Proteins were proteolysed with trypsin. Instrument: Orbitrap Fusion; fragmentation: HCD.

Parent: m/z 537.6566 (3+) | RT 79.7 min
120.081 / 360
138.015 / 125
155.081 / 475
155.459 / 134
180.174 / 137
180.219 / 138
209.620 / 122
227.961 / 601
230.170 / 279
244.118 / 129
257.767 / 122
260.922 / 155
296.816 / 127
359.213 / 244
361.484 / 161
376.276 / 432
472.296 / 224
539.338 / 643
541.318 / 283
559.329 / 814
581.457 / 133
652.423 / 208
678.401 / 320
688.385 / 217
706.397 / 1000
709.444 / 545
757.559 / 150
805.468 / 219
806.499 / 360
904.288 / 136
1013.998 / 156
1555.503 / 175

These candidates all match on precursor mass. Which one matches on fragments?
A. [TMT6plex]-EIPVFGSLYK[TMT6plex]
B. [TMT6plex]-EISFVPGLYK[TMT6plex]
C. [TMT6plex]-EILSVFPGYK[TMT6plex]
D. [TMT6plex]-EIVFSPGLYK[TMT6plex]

B fits best.

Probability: 99%
Fragment matches:
706.397 → b_4+
559.329 → b_3+
539.338 → y_2+
709.444 → y_4+
155.081 → int(PG)
376.276 → y_1+
806.499 → y_5+
120.081 → Imm-F
678.401 → a_4+
541.318 → b_3-H2O+
230.170 → intact tag
359.213 → b_1+
472.296 → b_2+
805.468 → b_5+
688.385 → b_4-H2O+
652.423 → y_3+